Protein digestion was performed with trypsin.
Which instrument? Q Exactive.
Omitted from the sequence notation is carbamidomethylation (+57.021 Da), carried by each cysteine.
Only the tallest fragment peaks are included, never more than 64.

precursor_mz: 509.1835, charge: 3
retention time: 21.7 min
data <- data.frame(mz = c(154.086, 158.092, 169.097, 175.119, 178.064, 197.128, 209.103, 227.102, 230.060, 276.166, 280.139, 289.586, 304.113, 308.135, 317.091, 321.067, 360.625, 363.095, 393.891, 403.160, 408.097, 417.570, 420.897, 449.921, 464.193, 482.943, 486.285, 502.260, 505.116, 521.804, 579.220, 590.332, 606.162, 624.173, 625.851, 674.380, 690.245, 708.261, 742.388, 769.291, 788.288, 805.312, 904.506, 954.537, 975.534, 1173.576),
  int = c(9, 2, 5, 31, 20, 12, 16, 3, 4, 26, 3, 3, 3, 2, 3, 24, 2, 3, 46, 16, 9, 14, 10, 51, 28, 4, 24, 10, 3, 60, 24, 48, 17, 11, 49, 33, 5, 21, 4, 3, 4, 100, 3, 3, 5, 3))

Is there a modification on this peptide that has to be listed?
No, there is none to report.

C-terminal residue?
R = arginine.

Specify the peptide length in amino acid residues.
Residues: 12.

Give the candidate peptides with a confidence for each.
CCSDTPPEDCER (firm, 99%)

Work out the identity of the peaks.
805.312 y6
175.119 y1
464.193 y3
321.067 b2
579.220 y4
708.261 y5
606.162 b5-H2O
403.160 y6^2+
624.173 b5
408.097 b3
690.245 y5-H2O
788.288 y6-NH3
304.113 int(SDT)
363.095 int(CSD)
505.116 b4-H2O
158.092 y1-NH3